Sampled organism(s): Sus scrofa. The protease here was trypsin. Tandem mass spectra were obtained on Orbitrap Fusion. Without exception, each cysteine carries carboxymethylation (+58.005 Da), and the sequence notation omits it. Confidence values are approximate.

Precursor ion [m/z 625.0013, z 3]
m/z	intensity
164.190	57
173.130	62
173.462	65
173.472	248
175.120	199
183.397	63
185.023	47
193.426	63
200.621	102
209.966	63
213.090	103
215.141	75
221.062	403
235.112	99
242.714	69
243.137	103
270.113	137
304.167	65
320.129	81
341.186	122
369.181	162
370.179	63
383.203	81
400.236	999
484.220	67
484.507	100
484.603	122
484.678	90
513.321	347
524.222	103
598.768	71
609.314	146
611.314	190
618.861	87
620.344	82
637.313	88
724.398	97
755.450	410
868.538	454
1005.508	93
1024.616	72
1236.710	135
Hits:
  GM(+31.99)VFGIPDGVLELIPQR (prob. 0.90)
Mods: dioxidation on M2; Molecular formula: C84H137N21O25S; Explained intensity: 72%; Stretches of unproven order: G1-M2, F4-G5, P7-D8, G9-V10, E12-L13, P15-Q16
Labelled peaks: 175.120 y1 | 200.621 y3²⁺ | 213.090 int PD | 215.141 int LE-CO | 221.062 b2 | 243.137 int LE | 270.113 int PDG | 304.167 int VFG | 320.129 b3 | 369.181 int PDGV | 383.203 y3-NH3 | 400.236 y3 | 513.321 y4 | 524.222 b5 | 609.314 a6 | 611.314 int PDGVLE | 618.861 y11²⁺ | 637.313 b6 | 755.450 y6 | 868.538 y7 | 1024.616 y9 | 1236.710 y11